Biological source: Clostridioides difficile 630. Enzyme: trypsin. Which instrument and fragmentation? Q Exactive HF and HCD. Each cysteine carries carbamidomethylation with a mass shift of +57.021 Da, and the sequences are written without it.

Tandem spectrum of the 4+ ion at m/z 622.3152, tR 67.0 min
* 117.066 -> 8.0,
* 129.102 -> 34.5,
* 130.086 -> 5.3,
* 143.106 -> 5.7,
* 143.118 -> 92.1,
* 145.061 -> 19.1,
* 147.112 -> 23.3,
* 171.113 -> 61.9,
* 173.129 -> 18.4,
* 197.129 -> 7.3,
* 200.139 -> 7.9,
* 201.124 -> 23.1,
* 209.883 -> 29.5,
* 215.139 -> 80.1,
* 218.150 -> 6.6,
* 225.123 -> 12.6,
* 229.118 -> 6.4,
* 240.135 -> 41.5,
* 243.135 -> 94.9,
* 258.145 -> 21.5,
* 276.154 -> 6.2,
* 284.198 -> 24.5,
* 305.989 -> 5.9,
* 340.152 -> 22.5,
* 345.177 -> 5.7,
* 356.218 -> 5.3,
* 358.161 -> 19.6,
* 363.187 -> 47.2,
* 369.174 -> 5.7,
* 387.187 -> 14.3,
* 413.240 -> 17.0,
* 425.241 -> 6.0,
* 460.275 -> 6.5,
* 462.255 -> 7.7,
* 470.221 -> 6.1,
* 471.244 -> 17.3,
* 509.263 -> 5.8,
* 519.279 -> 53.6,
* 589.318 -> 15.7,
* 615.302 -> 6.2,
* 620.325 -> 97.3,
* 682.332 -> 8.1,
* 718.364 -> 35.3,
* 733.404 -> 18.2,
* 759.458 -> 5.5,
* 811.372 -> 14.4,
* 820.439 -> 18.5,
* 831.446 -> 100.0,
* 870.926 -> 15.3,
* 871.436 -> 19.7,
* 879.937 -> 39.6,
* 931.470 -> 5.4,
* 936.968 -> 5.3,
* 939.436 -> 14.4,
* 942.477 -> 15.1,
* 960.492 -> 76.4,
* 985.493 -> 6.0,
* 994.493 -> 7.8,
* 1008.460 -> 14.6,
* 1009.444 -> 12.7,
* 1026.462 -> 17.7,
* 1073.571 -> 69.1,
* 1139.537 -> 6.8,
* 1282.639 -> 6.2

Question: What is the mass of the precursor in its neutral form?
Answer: Taking the proton mass 1.00728 off the m/z and then multiplying by 4 gives 2485.232 Da.

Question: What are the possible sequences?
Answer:
1. GSIEIDIPKDHGFEQSLTGVSEK | 99%

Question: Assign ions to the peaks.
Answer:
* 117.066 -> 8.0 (a2+),
* 129.102 -> 34.5 (y1-H2O+),
* 130.086 -> 5.3 (y1-NH3+),
* 143.106 -> 5.7 (?),
* 143.118 -> 92.1 (?),
* 145.061 -> 19.1 (b2+),
* 147.112 -> 23.3 (y1+),
* 171.113 -> 61.9 (?),
* 173.129 -> 18.4 (?),
* 197.129 -> 7.3 (?),
* 200.139 -> 7.9 (?),
* 201.124 -> 23.1 (?),
* 209.883 -> 29.5 (?),
* 215.139 -> 80.1 (?),
* 218.150 -> 6.6 (?),
* 225.123 -> 12.6 (?),
* 229.118 -> 6.4 (?),
* 240.135 -> 41.5 (b3-H2O+),
* 243.135 -> 94.9 (?),
* 258.145 -> 21.5 (b3+),
* 276.154 -> 6.2 (y2+),
* 284.198 -> 24.5 (?),
* 305.989 -> 5.9 (?),
* 340.152 -> 22.5 (internal EID-H2O),
* 345.177 -> 5.7 (y3-H2O+),
* 356.218 -> 5.3 (internal IEI),
* 358.161 -> 19.6 (internal EID),
* 363.187 -> 47.2 (y3+),
* 369.174 -> 5.7 (b4-H2O+),
* 387.187 -> 14.3 (b4+),
* 413.240 -> 17.0 (?),
* 425.241 -> 6.0 (?),
* 460.275 -> 6.5 (?),
* 462.255 -> 7.7 (y4+),
* 470.221 -> 6.1 (?),
* 471.244 -> 17.3 (internal IEID),
* 509.263 -> 5.8 (?),
* 519.279 -> 53.6 (y5+),
* 589.318 -> 15.7 (?),
* 615.302 -> 6.2 (b6+),
* 620.325 -> 97.3 (y6+),
* 682.332 -> 8.1 (internal PKDHGF),
* 718.364 -> 35.3 (?),
* 733.404 -> 18.2 (y7+),
* 759.458 -> 5.5 (?),
* 811.372 -> 14.4 (?),
* 820.439 -> 18.5 (y8+),
* 831.446 -> 100.0 (?),
* 870.926 -> 15.3 (y16-H2O++),
* 871.436 -> 19.7 (y16-NH3++),
* 879.937 -> 39.6 (y16++),
* 931.470 -> 5.4 (y9-NH3+),
* 936.968 -> 5.3 (?),
* 939.436 -> 14.4 (?),
* 942.477 -> 15.1 (?),
* 960.492 -> 76.4 (?),
* 985.493 -> 6.0 (?),
* 994.493 -> 7.8 (?),
* 1008.460 -> 14.6 (?),
* 1009.444 -> 12.7 (?),
* 1026.462 -> 17.7 (?),
* 1073.571 -> 69.1 (?),
* 1139.537 -> 6.8 (?),
* 1282.639 -> 6.2 (?)
Apparently also in the isolation window: AVLELEEEIAK, 2+, precursor 622.34. Ions: b2+ 171.113, y2+ 218.150, b3+ 284.198, b4+ 413.240, y4+ 460.275, y5+ 589.318, y6+ 718.364, y7+ 831.446, y8+ 960.492, y9+ 1073.571